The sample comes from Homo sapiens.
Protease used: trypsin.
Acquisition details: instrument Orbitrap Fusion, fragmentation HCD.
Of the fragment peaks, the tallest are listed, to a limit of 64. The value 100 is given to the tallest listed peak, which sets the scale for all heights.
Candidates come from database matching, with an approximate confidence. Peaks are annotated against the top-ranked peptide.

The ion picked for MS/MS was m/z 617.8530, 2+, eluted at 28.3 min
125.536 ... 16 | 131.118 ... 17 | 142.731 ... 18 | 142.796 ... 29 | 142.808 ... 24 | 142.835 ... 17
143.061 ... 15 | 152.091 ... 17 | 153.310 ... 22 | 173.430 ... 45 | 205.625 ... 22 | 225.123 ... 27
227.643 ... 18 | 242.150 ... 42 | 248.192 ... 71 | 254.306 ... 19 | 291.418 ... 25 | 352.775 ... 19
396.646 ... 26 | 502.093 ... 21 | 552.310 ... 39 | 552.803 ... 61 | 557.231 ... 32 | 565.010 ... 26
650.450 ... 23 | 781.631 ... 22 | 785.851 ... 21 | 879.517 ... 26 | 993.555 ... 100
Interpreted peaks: 248.192 = y2; 650.450 = y6; 879.517 = y8; 993.555 = y9; 242.150 = b2; 552.310 = y10-H2O(2+); 552.803 = y10-NH3(2+); 225.123 = b2-NH3
Best match: IQNNDNVGK[Label:2H(4)]PK[Label:2H(4)] (prob. 0.75); alternatively other (prob. 0.25)